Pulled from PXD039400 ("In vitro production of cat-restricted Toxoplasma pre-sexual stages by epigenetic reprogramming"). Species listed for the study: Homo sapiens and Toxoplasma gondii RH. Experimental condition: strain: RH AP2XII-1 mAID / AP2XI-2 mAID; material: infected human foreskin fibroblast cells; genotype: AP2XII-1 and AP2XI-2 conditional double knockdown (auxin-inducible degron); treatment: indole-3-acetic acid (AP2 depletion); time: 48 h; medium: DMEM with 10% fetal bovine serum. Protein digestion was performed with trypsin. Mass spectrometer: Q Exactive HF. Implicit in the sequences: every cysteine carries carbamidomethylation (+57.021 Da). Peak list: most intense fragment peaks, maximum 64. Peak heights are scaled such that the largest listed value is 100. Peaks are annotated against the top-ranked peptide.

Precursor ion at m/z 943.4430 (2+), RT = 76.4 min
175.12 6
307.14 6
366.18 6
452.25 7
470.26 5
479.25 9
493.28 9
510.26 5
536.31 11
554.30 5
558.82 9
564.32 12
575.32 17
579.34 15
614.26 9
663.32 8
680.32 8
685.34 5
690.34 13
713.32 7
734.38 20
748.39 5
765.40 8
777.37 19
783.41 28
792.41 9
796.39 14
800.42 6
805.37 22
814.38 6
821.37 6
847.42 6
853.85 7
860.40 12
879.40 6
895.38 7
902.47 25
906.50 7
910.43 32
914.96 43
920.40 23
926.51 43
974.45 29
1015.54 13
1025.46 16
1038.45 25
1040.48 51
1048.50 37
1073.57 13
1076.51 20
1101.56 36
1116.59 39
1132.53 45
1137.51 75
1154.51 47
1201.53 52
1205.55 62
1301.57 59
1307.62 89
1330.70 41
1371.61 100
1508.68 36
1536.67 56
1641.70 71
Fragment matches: 307.14 y2, 554.30 b7-H2O, 663.32 y5, 777.37 y6, 847.42 y15-CH4SO++, 860.40 y7-CH4SO, 879.40 y15++, 1038.45 y8, 1137.51 y9-CH4SO, 1201.53 y9, 1205.55 b12-H2O, 1307.62 y11-CH4SO, 1371.61 y11
Candidate: AGATTLGIYNM(ox)NNELCK, 90%
Modified residues: oxidation on M11; Calculated monoisotopic mass: 1884.8710 Da; Intensity explained: 30%; Bond coverage: 7 of 16; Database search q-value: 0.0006; Residues whose order the peaks leave open: A1-G2, A3-L6, G7-I8, N10-M11, N13-L15, C16-K17